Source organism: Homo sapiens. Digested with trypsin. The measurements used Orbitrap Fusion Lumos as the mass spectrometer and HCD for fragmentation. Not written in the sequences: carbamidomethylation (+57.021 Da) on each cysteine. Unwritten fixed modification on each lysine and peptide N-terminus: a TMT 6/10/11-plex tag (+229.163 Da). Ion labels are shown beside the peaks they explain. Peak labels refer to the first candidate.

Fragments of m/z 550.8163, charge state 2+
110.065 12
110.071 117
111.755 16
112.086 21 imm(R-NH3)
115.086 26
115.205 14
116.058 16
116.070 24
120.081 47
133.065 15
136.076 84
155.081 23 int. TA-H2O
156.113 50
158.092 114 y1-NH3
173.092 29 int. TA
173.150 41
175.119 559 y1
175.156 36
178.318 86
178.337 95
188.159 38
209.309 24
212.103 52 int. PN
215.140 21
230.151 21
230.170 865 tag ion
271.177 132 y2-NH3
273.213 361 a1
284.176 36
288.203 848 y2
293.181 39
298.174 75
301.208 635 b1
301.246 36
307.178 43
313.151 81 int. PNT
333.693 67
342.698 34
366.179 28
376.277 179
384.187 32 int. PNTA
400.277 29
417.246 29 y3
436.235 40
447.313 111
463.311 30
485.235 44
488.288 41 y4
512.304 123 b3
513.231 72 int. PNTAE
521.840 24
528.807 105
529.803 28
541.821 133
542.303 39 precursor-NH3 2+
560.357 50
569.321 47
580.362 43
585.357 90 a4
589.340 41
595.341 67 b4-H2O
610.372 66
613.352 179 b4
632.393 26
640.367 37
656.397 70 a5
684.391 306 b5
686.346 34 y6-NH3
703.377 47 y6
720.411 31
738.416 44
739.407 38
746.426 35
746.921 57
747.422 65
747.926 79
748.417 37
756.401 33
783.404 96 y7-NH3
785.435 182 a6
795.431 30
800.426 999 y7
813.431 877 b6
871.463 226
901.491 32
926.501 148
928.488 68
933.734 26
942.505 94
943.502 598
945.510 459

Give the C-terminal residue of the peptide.
Arginine, written R.

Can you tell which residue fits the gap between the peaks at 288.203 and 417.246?
The spacing comes out at 129.043. That corresponds to glutamate (E), residue mass 129.043.

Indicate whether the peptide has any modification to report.
Modifications to report: none.

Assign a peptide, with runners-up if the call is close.
APNTAELR - confident, 99%

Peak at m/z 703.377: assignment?
For m/z 703.377, the assignment is y6: the last 6 residues (NTAELR), charge 1+.

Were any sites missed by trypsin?
Count: 0.